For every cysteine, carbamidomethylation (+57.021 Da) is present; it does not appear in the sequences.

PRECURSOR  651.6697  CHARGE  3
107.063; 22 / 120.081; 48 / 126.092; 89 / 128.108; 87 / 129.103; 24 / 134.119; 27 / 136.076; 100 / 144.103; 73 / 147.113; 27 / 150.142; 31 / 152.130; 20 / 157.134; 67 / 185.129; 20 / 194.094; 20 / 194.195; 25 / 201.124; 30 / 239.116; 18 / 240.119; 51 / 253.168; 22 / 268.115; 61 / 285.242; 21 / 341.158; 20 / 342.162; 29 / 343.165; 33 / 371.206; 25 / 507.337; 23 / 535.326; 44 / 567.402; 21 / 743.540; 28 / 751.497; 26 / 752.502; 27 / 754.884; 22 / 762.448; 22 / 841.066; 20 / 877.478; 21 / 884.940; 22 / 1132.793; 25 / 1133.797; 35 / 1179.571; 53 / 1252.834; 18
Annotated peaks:
m/z 136.076: immonium Y
m/z 157.134: a_2
m/z 120.081: immonium F
m/z 535.326: y_5
m/z 147.113: y_1
m/z 129.103: y_1-H2O
m/z 762.448: y_7
m/z 884.940: y_15++
m/z 754.884: y_13++
m/z 877.478: y_8
m/z 185.129: b_2
Best candidate: ALYPHMTVYDNIAFGLK (probable, 90%)
Modified residues: none
Theoretical neutral mass: 1951.9866 Da
Share of listed intensity explained: 30%
Bond coverage: 6 of 16
Precursor neutral mass: 1951.987 Da

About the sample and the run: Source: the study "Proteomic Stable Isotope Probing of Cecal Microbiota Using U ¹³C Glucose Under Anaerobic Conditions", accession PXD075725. Protease used: trypsin. The instrument was Orbitrap Fusion Lumos, and the fragmentation method was HCD.